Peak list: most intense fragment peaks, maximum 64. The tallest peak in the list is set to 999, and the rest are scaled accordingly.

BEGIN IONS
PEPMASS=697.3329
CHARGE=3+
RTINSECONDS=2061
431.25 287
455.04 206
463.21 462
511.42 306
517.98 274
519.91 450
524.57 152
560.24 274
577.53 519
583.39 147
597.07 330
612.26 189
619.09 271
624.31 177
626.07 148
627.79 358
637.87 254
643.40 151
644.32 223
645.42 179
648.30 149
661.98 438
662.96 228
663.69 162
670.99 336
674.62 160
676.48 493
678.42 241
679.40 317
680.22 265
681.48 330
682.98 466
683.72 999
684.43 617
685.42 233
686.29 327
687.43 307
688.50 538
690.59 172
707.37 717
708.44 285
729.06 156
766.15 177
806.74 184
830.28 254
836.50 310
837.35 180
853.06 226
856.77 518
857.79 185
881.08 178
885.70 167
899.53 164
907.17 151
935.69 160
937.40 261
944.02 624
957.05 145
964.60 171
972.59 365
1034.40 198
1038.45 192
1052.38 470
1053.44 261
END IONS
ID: TDRFQNYLDTEFENLGK
Match confidence: secure, 99%
Modified residues: none | Chemical formula: C92H136N24O32 | Intensity explained: 36% | Bond coverage: 10 of 16 | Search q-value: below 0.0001 | Measured neutral mass: 2088.977 Da | Order not fixed by the main ion series: T1-Q5, N6-Y7, N14-L15
Ion assignments:
y4: 431.25
y5: 560.24
y6: 707.37
y7: 836.50
y9: 1052.38
y10^2: 583.39
b5: 648.30
b7^2: 463.21
b8: 1038.45
b8^2: 519.91
b9^2: 577.53
b10^2: 627.79
b12^2: 766.15
b13^2: 830.28
b15^2: 944.02
b16^2: 972.59
y8 or y15^2: 937.40
y6+i: 708.44
y7+i: 837.35
y9+i: 1053.44

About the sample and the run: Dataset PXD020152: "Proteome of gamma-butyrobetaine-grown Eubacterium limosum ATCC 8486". Species of origin: Eubacterium limosum. Experimental condition: strain: ATCC 8486; genome: CP019962.1; material: cells; treatment: gamma-butyrobetaine as growth substrate; dose: 50 mM; medium: defined anaerobic low salt medium. Proteolysis: trypsin. What were the spectra measured on? Orbitrap Fusion. Low-resolution MS/MS; allow 0.5 m/z on fragment masses.